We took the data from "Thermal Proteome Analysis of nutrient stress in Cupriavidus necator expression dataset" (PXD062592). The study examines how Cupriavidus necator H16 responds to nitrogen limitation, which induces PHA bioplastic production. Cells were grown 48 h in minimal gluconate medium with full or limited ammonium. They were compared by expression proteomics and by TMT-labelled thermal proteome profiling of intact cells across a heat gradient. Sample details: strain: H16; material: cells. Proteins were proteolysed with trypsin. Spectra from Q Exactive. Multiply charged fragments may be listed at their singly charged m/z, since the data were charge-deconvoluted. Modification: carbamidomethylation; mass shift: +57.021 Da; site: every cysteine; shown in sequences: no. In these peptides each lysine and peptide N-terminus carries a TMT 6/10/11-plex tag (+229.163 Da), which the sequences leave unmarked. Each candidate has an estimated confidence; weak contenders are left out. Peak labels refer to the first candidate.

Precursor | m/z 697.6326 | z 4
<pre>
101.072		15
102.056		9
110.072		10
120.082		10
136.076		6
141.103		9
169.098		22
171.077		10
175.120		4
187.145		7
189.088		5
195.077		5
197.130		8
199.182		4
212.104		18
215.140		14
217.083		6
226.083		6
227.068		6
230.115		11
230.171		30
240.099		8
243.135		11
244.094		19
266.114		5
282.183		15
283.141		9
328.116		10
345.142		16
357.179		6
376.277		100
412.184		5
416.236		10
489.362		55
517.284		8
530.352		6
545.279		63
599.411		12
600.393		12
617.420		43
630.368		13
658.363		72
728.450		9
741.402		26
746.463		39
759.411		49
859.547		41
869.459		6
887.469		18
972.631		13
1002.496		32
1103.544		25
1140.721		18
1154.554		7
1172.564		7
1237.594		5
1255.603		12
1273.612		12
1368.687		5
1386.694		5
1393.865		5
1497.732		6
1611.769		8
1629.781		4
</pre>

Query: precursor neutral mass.
2786.501 Da = 4 × (m/z − 1.00728).

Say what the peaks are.
101.072 is imm. Q, 102.056 is imm. E, 141.103 is internal PA-CO, 169.098 is internal PA, 171.077 is internal TS-H2O, 187.145 is internal IT-CO, 189.088 is internal TS, 197.130 is internal IT-H2O, 212.104 is internal NP, 215.140 is internal IT, 217.083 is internal DT, 230.115 is internal TQ, 230.171 is whole tag, 243.135 is internal EI, 244.094 is internal QD, 282.183 is internal PAI, 283.141 is internal NPA, 345.142 is internal TQD, 357.179 is internal LEN, 376.277 is y1+, 412.184 is internal ENPA, 416.236 is b2+, 489.362 is y2+, 517.284 is a3+, 545.279 is b3+, 599.411 is y3-H2O+, 600.393 is y3-NH3+, 617.420 is y3+, 630.368 is a4+, 658.363 is b4+, 728.450 is y4-H2O+, 741.402 is b5-H2O+, 746.463 is y4+, 759.411 is b5+, 859.547 is y5+, 869.459 is b6-H2O+, 887.469 is b6+, 972.631 is y6+, 1002.496 is b7+, 1103.544 is b8+, 1140.721 is y8+, 1172.564 is b9-H2O+, 1273.612 is b10-H2O+, 1386.694 is b11-H2O+, 1629.781 is b13-H2O+

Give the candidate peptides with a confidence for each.
- GEEITQDTSTLENPAILEQLK: 0.99

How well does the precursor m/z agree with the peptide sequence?
The m/z should be 697.6312 in theory, so the error is +2.1 ppm.

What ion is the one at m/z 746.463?
It is y4+ at m/z 746.463: the last 4 residues (EQLK), charge 1+.

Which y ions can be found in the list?
y1, y2, y3, y4, y5, y6 and y8.

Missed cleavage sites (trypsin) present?
None were missed.